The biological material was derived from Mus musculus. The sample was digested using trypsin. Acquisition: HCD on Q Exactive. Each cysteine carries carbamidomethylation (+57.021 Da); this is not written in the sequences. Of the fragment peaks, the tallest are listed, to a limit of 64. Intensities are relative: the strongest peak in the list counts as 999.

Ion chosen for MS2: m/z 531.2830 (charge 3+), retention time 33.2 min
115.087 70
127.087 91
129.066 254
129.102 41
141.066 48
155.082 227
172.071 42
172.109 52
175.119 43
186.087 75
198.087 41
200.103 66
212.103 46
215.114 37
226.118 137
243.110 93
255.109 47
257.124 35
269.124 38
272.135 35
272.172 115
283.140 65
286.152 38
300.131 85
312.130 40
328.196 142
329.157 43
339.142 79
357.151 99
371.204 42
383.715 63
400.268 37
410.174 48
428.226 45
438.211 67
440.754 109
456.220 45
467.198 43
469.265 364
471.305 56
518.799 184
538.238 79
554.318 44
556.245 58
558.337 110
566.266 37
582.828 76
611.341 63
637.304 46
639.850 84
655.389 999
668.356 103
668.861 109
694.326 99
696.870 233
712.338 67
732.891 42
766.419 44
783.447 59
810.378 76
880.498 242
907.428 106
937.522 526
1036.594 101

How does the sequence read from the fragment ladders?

A precursor at m/z 531.2830 with charge 3+ means a neutral mass of 1590.827 Da.

y series, C-terminal end first, starting from the mass of water plus a proton (19.018):
y1 175.119: +156.101 = R
y2 272.172: +97.053 = P
y3 400.268: +128.096 = K
y4 471.305: +71.037 = A
y5 558.337: +87.032 = S
y6 655.389: +97.052 = P
y7 783.447: +128.058 = Q
y8 880.498: +97.051 = P
y9 937.522: +57.024 = G
y10 1036.594: +99.072 = V
The gap from the last y ion to the whole peptide (MH+) is 555.24, which corresponds to residues left unassigned

b ladder, starting at 1.007 for a proton, read from the N-terminus:
b 129.066: +128.059 = a gap consistent with Q, or A + G
b 200.103: +71.037 = A
b 257.124: +57.021 = G
b 556.245: +299.121 = residues left unassigned
b 712.338: +156.093 = a gap consistent with R, or G + V

Putting the steps together: [128.059]AG[299.121]VGPQPSAKPR. This is not a full sequence.

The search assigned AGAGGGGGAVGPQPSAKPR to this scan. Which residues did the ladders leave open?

The gap of 128.059 is AG, calculated 128.059.
The gap of 299.121 is GGGGA, calculated 299.123.
The peptide's calculated mass is 1590.823 Da.

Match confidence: confident, 99%
Interpreted peaks: y1 175.119; y2 272.172; y3 400.268; y4 471.305; y5 558.337; y6 655.389; y6++ 328.196; y7 783.447; y8 880.498; y8++ 440.754; y9 937.522; y9++ 469.265; y10 1036.594; y10++ 518.799; y11++ 554.318; y12++ 582.828; y13++ 611.341; y14++ 639.850; y15++ 668.356; y16++ 696.870; b2 129.066; b3 200.103; b4 257.124; b9 556.245; b11 712.338; y7-NH3 766.419; y7-NH3++ 383.715; b7-H2O 410.174; b8-H2O 467.198; b9-H2O 538.238; b10-H2O 637.304; b11-H2O 694.326; a3 172.109; int GP-CO 127.087; int GP 155.082; int GGG 172.071; int GAG 186.087; int PQ 226.118; int GAGG 243.110; int GPQ 283.140; y15++ isotope 668.861